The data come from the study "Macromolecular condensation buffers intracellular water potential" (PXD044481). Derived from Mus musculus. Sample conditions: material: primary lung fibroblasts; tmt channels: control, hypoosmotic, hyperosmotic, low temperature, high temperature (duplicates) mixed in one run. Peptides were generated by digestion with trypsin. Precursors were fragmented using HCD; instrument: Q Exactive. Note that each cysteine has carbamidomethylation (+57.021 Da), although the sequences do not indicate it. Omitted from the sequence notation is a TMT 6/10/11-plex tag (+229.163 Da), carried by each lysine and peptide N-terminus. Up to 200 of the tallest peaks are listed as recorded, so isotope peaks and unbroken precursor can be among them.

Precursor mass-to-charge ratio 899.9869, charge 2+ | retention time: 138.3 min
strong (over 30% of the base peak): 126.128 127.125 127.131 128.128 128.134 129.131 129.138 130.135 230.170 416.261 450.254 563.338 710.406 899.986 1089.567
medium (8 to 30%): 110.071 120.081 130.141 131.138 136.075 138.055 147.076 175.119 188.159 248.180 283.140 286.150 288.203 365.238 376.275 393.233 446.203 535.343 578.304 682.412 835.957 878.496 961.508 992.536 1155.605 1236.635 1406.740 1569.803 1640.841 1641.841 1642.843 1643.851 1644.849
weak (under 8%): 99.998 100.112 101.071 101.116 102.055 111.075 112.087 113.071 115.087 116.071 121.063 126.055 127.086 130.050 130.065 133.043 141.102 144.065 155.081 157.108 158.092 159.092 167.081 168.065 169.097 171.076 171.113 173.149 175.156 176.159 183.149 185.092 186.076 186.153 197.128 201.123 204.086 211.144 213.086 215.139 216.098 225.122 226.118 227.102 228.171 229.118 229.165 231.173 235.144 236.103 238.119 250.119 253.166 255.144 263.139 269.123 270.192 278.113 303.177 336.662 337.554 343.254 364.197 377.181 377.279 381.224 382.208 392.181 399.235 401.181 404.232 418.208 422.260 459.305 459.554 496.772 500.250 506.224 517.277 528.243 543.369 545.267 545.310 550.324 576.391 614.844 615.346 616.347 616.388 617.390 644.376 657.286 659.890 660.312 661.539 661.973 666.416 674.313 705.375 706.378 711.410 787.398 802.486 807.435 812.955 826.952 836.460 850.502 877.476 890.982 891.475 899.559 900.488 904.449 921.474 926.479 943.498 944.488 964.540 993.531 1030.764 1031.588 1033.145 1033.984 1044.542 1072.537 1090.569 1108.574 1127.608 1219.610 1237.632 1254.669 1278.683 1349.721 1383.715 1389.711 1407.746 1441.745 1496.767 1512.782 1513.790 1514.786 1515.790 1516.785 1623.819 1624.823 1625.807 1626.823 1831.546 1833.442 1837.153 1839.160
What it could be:
  YGLFPANYVELRQ, confident
Mods: only the fixed ones
Elemental formula: C82[13C]4H128N19[15N]O22
Matched intensity: 72%
Bonds covered: 11 of 12
Protein: Src substrate cortactin (Cttn, Q60598)
Taxon: Mus musculus
Precursor neutral mass: 1797.959 Da
Peak annotations: immonium Q (101.07) | immonium E (102.06) | immonium R-NH3 (112.09) | immonium F (120.08) | tag reporter (126.13) | tag reporter (127.13) | tag reporter (127.13) | tag reporter (128.13) | tag reporter (128.13) | tag reporter (129.13) | tag reporter (129.14) | tag reporter (130.14) | tag reporter (130.14) | tag reporter (131.14) | immonium Y (136.08) | internal PA-CO (141.10) | y1 (147.08) | internal PA (169.10) | internal GL (171.11) | internal VE-CO (201.12) | internal VE (229.12) | intact tag (230.17) | intact tag iso1 (231.17) | internal YV-CO (235.14) | internal NY-CO (250.12) | internal YV (263.14) | internal LR (270.19) | internal NY (278.11) | internal PAN (283.14) | y2-NH3 (286.15) | y2 (303.18) | a1 (365.24) | internal NYV (377.18) | internal YVE (392.18) | b1 (393.23) | y3-NH3 (399.24) | y3 (416.26) | a2 (422.26) | internal PANY (446.20) | b2 (450.25) | internal NYVE (506.22) | a3 (535.34) | internal PANYV (545.27) | b3 (563.34) | y5 (644.38) | internal PANYVE (674.31) | a4 (682.41) | b4 (710.41) | b4 iso1 (711.41) | y6 (807.44) | b12++ (826.95) | a6 (850.50) | b6 (878.50) | precursor-H2O++ (890.98) | precursor-NH3++ (891.48) | precursor++ (899.99) | precursor++ iso1 (900.49) | y7-NH3 (904.45) | y7 (921.47) | a7 (964.54) | b7 (992.54) | b7 iso1 (993.53) | y9-NH3 (1072.54) | y9 (1089.57) | y9 iso1 (1090.57) | a8 (1127.61) | b8 (1155.61) | y10-NH3 (1219.61) | y10 (1236.64) | y10 iso1 (1237.63) | b9 (1254.67) | y11 (1349.72) | b10 (1383.72) | y12-NH3 (1389.71) | y12 (1406.74) | y12 iso1 (1407.75)